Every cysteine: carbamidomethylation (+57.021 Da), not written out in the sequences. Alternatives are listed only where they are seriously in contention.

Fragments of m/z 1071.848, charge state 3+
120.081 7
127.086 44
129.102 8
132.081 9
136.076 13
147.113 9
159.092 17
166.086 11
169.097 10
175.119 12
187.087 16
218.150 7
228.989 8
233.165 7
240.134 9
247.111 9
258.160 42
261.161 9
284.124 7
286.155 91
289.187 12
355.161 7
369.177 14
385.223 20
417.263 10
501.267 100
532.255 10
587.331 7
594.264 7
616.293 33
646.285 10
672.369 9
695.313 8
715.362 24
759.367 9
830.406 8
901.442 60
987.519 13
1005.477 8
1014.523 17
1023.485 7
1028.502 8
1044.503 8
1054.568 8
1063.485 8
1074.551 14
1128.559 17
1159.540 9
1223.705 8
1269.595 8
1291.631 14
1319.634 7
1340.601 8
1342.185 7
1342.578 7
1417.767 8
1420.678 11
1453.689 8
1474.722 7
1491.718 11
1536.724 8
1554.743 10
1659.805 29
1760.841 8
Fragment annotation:
147.113 → y1
218.150 → y2
289.187 → y3
501.267 → y5
616.293 → y6
715.362 → y7
901.442 → y8
1014.523 → y9
1128.559 → y10
1291.631 → y11
1420.678 → y12
1491.718 → y13
1659.805 → y15
830.406 → y15 2+
1760.841 → y16
286.155 → b2
385.223 → b3
532.255 → b4
1340.601 → b13
1453.689 → b14
1554.743 → b15
129.102 → y1-H2O
1536.724 → b15-H2O
258.160 → a2
169.097 → internal PA
240.134 → internal PAA
247.111 → internal VM(+15.99)
284.124 → internal PDA
355.161 → internal PDAA
369.177 → internal PAAE
646.285 → internal PAAEYN
136.076 → immonium Y
159.092 → immonium W
Candidate: VWVM(+15.99)GGTIN(+0.98)GHGNITPAAEYNIWVDPDAAK
Estimated confidence: medium
Other contenders: VWVM(+15.99)GGTINGHGN(+0.98)ITPAAEYNIWVDPDAAK, very low
Localization is not certain.
Observed mass: 3212.522 Da

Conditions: Experimental condition: organism: Metallosphaera javensis and Candidatus Micrarchaeota ARM-1; material: whole cells; treatment: co-culture with symbiont ARM-1. enzyme=trypsin. For these measurements the instrument was Orbitrap Exploris 480 and fragmentation was done by HCD.